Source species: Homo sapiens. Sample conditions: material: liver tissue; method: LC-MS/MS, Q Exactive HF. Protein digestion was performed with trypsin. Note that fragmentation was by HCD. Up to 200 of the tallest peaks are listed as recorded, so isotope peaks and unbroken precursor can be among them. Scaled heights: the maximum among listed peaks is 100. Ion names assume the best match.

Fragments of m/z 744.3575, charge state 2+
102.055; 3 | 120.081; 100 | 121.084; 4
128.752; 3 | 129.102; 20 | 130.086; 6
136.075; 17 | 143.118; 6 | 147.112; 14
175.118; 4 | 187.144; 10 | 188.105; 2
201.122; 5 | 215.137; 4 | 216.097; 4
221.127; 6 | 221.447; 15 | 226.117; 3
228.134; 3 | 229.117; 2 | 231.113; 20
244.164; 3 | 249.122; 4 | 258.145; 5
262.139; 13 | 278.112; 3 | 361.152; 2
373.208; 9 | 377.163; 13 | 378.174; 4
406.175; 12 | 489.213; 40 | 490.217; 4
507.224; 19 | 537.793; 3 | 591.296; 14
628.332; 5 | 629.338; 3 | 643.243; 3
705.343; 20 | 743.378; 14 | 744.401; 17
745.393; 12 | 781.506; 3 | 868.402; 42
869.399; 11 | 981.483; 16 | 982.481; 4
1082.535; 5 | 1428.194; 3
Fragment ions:
m/z 120.081: imm. F
m/z 121.084: imm. F M+1
m/z 129.102: y1-H2O
m/z 130.086: y1-NH3
m/z 136.075: imm. Y
m/z 147.112: y1
m/z 187.144: TL-CO internal
m/z 201.122: LD-CO internal
m/z 215.137: TL internal
m/z 216.097: NT internal
m/z 221.127: FT-CO internal
m/z 229.117: LD internal
m/z 231.113: a2
m/z 249.122: FT internal
m/z 262.139: y2
m/z 278.112: YN internal
m/z 377.163: y3
m/z 378.174: a3
m/z 406.175: b3
m/z 489.213: b4-H2O
m/z 490.217: b4-H2O M+1
m/z 507.224: b4
m/z 591.296: y5
m/z 705.343: y6
m/z 868.402: y7
m/z 869.399: y7 M+1
m/z 981.483: y8
m/z 982.481: y8 M+1
m/z 1082.535: y9
Rank 1: (pyro)-QFFTLYNTLDDK (very strong, 99%)
Formula: C70H98N14O22
Intensity explained: 78%
Cleavages seen: 8 of 11
From protein: Coiled-coil domain-containing protein 93 (CCDC93, Q567U6)
Species: Homo sapiens
Residues the ladder does not order: Q1-F3, T8-L9